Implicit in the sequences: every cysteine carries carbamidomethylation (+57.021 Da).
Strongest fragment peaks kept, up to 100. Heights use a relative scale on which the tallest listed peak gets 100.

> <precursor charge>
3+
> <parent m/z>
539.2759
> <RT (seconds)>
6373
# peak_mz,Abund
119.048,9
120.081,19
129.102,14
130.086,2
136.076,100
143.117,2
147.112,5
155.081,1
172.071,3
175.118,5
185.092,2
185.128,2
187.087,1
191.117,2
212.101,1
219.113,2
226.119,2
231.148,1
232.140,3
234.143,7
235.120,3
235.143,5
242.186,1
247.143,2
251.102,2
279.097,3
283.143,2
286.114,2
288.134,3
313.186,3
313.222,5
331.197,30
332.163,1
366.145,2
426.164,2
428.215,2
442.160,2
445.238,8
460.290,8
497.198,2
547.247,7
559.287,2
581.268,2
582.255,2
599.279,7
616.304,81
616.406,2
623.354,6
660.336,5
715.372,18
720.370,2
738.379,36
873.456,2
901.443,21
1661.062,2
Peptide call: KLAFYDYVGNNPSK, near certain, 99%
Modified residues: none | Elemental formula: C75H110N18O22 | Error: +1.0 ppm | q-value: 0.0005 | Measured neutral mass: 1614.806 Da | Residues whose order the peaks leave open: K1-L2
What each peak is: {"immonium F": 120.081, "y1-H2O": 129.102, "y1-NH3": 130.086, "immonium Y": 136.076, "y1": 147.112, "int. GN": 172.071, "int. PS": 185.092, "int. LA": 185.128, "int. AF-CO": 191.117, "int. NP": 212.101, "int. AF": 219.113, "y2": 234.143, "b2": 242.186, "int. YD-CO": 251.102, "int. YD": 279.097, "int. GNN": 286.114, "y3-H2O": 313.186, "b3": 313.222, "y3": 331.197, "int. FYD": 426.164, "y4-NH3": 428.215, "int. YDY": 442.160, "y4": 445.238, "b4": 460.290, "int. AFYD": 497.198, "y5": 559.287, "y6-NH3": 599.279, "y6": 616.304, "b5": 623.354, "y7": 715.372, "b6-H2O": 720.370, "b6": 738.379, "b7": 901.443}

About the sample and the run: Species of origin: Phormidium sp. OSCR. The sample: material: cell pellet; treatment: 13C-bicarbonate (2% 13C); setting: stirred photobioreactor, 16:8 h light:dark. Digestion: trypsin. Which instrument and fragmentation? Q Exactive and HCD.